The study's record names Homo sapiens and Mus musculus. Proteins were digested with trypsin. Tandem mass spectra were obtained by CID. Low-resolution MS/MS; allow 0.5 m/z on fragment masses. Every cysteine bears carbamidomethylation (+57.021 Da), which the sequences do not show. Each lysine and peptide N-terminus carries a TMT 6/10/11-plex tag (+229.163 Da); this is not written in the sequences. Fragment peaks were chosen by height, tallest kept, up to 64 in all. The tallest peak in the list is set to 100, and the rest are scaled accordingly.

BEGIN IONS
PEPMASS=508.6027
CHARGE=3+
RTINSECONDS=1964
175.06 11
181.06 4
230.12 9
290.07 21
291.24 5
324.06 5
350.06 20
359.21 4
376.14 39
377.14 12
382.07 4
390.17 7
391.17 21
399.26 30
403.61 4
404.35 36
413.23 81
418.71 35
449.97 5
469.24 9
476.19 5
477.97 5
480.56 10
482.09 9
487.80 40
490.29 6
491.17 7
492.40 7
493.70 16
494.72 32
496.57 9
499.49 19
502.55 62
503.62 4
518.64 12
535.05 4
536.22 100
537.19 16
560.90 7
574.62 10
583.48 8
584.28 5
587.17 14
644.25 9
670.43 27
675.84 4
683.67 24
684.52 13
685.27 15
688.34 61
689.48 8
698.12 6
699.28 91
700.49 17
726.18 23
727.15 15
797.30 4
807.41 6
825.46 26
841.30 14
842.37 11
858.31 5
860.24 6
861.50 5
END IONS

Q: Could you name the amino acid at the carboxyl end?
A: K (lysine).

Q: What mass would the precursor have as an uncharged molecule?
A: 1522.786 Da, found by subtracting 1.00728 from the m/z and multiplying the difference by 3.

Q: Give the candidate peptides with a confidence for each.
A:
1. EEVTHYCK (99%)

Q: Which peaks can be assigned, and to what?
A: 376.14 y1; 536.22 y2; 699.28 y3; 418.71 y4^2; 469.24 y5^2; 518.64 y6^2; 583.48 y7^2; 587.17 b3; 688.34 b4; 825.46 b5; 413.23 b5^2; 494.72 b6^2; 807.41 b5-H2O; 404.35 b5-H2O^2; 502.55 precursor-H2O^3; 377.14 y1 M+1; 537.19 y2 M+1; 689.48 b4 M+1

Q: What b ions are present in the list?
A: b3, b4, b5 and b6.

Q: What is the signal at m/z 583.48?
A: The ion observed at m/z 583.48 is y7^2. It represents the last 7 residues (EVTHYCK), charge 2+.

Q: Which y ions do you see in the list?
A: y1, y2, y3, y4, y5, y6 and y7.